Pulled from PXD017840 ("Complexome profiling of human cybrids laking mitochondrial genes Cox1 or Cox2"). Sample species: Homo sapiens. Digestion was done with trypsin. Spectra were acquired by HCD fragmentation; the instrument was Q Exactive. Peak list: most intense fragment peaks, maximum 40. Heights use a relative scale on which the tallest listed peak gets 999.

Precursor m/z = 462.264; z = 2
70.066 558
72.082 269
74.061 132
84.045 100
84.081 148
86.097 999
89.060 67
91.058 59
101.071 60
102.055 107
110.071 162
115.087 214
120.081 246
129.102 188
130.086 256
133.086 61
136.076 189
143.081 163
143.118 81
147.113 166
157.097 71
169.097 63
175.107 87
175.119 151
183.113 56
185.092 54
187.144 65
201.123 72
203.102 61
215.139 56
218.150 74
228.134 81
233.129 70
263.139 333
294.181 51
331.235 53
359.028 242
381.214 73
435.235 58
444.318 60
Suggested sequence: TTLNISFK (fairly confident)
Mods: none
Elemental formula: C42H70N10O13
Theoretical neutral mass: 922.5124 Da
Matched intensity: 41%
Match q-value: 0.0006
Protein: Intermembrane lipid transfer protein VPS13A (VPS13A, Q96RL7)
Species: Homo sapiens
Order taken from the database: L3-I5
Explained peaks:
86.10 → immonium L/I
130.09 → y1-17
120.08 → immonium F
129.10 → y1-18
147.11 → y1
84.08 → immonium K-17
74.06 → a1
175.11 → a2
381.21 → y3
203.10 → b2
185.09 → b2-18
294.18 → y2